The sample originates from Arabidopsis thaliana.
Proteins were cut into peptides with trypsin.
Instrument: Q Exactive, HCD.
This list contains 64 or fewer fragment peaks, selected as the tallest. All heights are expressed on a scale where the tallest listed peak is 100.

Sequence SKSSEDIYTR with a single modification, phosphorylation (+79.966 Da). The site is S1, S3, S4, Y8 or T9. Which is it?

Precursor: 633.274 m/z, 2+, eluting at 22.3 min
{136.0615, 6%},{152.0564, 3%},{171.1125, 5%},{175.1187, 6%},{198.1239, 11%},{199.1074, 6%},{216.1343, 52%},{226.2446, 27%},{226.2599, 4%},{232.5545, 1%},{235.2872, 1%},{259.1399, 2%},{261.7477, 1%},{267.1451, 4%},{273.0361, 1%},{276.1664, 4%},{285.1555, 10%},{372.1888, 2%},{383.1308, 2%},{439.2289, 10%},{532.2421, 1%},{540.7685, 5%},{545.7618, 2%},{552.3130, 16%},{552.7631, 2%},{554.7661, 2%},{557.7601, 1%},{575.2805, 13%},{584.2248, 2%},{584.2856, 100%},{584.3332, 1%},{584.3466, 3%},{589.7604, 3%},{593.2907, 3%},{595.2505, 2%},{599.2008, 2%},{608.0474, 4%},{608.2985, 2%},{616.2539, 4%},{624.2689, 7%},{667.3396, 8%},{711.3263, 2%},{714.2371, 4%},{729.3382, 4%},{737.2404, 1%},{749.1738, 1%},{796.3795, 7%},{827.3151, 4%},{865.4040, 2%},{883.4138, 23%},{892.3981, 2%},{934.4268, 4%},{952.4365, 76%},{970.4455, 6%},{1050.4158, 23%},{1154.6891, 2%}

The fragment evidence, b3 at 383.1308 and y7 at 883.4138, agrees with S3 but not with S4. A fit to b2 at 216.1343, y9 2+ at 589.7604 and y8 at 1050.4158 is obtained with S3 and not with S1. There is a fit between y3 at 439.2289, y4 at 552.3130 and y7 at 883.4138 and S3, and none between y3 at 439.2289, y4 at 552.3130 and y7 at 883.4138 and Y8. The answer is S3, corresponding to SKS[+79.9663]SEDIYTR.

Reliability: 99%
Assigned peaks:
* 175.1187 = y1
* 276.1664 = y2
* 439.2289 = y3
* 552.3130 = y4
* 667.3396 = y5
* 796.3795 = y6
* 883.4138 = y7
* 1050.4158 = y8
* 589.7604 = y9 2+
* 216.1343 = b2
* 383.1308 = b3
* 599.2008 = b5
* 714.2371 = b6
* 827.3151 = b7
* 259.1399 = y2-NH3
* 865.4040 = y7-H2O
* 952.4365 = y8-H3PO4
* 540.7685 = y9-H3PO4 2+
* 198.1239 = b2-H2O
* 199.1074 = b2-NH3
* 285.1555 = b3-H3PO4
* 372.1888 = b4-H3PO4
* 616.2539 = b6-H3PO4
* 729.3382 = b7-H3PO4
* 892.3981 = b8-H3PO4
* 584.2856 = prec-H3PO4 2+
* 624.2689 = prec-H2O 2+